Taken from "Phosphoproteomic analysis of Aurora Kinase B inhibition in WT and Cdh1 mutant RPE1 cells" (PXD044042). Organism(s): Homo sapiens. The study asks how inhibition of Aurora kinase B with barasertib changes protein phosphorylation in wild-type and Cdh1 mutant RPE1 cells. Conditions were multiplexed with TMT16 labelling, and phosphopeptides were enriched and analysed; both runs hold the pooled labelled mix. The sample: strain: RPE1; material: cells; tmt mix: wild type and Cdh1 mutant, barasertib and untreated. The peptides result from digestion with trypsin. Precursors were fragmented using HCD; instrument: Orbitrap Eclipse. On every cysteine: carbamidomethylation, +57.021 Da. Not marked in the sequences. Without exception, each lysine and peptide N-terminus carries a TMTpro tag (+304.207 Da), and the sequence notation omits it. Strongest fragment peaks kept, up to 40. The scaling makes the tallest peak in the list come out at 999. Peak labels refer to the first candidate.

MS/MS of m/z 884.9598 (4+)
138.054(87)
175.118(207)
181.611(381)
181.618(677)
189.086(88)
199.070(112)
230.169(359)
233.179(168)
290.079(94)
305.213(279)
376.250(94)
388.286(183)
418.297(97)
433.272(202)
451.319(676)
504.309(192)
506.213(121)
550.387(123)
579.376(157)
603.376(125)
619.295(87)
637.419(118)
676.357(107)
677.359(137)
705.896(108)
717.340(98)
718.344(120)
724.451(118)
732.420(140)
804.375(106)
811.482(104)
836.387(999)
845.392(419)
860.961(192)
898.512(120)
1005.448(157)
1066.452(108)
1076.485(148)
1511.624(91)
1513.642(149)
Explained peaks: 451.32 [y1 +K]; 550.39 [y2 +V]; 637.42 [y3 +S]; 724.45 [y4 +S]; 811.48 [y5 +S]; 898.51 [y6 +S]; 433.27 [b1 +Q]; 504.31 [b2 +A]; 603.38 [b3 +V]; 732.42 [b4 +E]; 305.21 [tag ion]
Best candidate: QAVEMKNDKS(ph)EEEQSSSSVK
Conf.: highly likely
Not ruled out: QAVEMKNDKSEEEQS(ph)SSSVK - less likely
Chemical formula: C121[13C]28H251N30[15N]8O54PS
Theoretical neutral mass: 3535.8223 Da
Precursor mass error: -3.5 ppm
Explained intensity: 27%
Backbone bonds with an ion: 10 of 19
Protein match: Heterogeneous nuclear ribonucleoproteins C1/C2 (HNRNPC, P07910)
Protein's organism: Homo sapiens